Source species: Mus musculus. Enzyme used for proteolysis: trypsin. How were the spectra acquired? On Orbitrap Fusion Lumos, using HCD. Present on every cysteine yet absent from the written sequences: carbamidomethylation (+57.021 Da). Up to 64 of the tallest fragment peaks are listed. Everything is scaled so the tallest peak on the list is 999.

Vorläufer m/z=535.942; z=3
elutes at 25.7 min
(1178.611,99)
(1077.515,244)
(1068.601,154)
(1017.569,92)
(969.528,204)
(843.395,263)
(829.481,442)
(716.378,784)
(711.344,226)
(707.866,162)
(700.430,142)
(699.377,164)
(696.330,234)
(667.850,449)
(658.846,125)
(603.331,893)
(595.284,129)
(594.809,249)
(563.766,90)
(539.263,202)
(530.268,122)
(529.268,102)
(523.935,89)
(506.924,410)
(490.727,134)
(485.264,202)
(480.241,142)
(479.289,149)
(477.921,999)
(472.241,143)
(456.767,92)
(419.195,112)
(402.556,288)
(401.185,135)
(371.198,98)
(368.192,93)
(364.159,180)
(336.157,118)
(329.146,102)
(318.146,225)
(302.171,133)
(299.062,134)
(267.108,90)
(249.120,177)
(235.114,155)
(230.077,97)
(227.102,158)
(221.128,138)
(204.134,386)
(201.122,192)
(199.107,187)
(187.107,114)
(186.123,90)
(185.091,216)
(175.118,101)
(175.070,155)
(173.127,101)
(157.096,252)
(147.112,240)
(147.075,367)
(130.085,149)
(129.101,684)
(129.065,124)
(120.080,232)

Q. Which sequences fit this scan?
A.
1. SSPEHVNRPINGNGK, 99%

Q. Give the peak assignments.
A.
147.112 → y1
204.134 → y2
699.377 → y7
969.528 → y9
485.264 → y9^2
1068.601 → y10
603.331 → y11^2
667.850 → y12^2
716.378 → y13^2
477.921 → y13^3
175.070 → b2
129.101 → y1-18
130.085 → y1-17
186.123 → y2-18
187.107 → y2-17
594.809 → y11-17^2
658.846 → y12-18^2
707.866 → y13-17^2
147.075 → a2
530.268 → precursor-17^3
364.159 → internal-PEH